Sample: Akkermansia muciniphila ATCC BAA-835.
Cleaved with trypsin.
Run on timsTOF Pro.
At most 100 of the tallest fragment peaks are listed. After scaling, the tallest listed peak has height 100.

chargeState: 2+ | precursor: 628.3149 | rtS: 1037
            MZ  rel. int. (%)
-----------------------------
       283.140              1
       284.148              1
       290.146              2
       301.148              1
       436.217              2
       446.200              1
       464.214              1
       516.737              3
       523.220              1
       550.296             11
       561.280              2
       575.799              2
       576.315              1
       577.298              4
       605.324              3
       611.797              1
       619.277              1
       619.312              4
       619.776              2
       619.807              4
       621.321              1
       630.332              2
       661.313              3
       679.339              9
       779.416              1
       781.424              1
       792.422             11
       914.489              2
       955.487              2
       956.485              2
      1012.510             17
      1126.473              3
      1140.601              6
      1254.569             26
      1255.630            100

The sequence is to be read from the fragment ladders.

From precursor m/z 628.3149 and charge 2+, the neutral mass comes to 1254.615 Da.

The y series goes from the C-terminus, and its starting value is water plus a proton (19.018):
y2 290.146: +271.128 = perhaps D + R (order unknown)
y4 550.296: +260.150 = perhaps F + L/I (order unknown)
y5 679.339: +129.043 = E
y6 792.422: +113.083 = L/I
y7 955.487: +163.065 = Y
y8 1012.510: +57.023 = G
y9 1140.601: +128.091 = K
MH+ exceeds the last y ion by 115.02, corresponding to D

Here is the b series, read from the N-terminus and starting from a proton (1.007):
b 301.148: +300.141 = perhaps H + Y, or N + W (order unknown)
b 464.214: +163.066 = Y
b 577.298: +113.084 = L/I

Together the steps give DKGYLE<gap 260.150><gap 271.128>, with each open stretch written as its mass. Read L as L or I.

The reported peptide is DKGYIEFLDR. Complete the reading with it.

The gap of 260.150 is FL, calculated 260.152.
The gap of 271.128 is DR, calculated 271.128.
Calculated mass 1254.624 Da; observed 1254.615 Da.

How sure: confident
Interpreted peaks:
1255.63: precursor
1012.51: y8
792.42: y6
550.30: y4
679.34: y5
1140.60: y9
619.81: precursor-NH3 2+
577.30: b5
619.31: precursor-H2O 2+
436.22: a4
290.15: y2
955.49: y7
283.14: b3-H2O
446.20: b4-H2O
464.21: b4
301.15: b3